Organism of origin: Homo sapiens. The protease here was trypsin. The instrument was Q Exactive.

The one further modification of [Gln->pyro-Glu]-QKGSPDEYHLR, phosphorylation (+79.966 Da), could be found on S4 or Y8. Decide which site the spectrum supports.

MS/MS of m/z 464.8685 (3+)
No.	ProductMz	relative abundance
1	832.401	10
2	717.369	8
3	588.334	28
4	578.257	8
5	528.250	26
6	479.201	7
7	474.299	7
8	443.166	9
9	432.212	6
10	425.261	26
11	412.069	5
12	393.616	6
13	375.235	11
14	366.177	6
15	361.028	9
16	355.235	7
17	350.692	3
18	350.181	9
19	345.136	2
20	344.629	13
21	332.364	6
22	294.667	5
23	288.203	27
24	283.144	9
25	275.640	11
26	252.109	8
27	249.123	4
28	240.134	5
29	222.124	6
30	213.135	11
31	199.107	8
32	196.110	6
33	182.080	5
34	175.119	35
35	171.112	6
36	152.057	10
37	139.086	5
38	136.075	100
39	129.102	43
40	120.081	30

With the modification at S4, the peptide reads [Gln->pyro-Glu]-QKGS[Phospho]PDEYHLR. The evidence from y4 at 588.334, y5 at 717.369 and y6 at 832.401 fits S4 and not Y8.

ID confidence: confident, 99%
Peaks accounted for: 136.075 = imm. Y; 175.119 = y1; 213.135 = y3 2+; 222.124 = b2-H2O; 240.134 = b2; 288.203 = y2; 294.667 = y4 2+; 350.181 = y5-H2O 2+; 366.177 = b4-H3PO4; 425.261 = y3; 432.212 = precursor-H3PO4 3+; 528.250 = y9-H3PO4 2+; 578.257 = b6-H3PO4; 588.334 = y4; 717.369 = y5; 832.401 = y6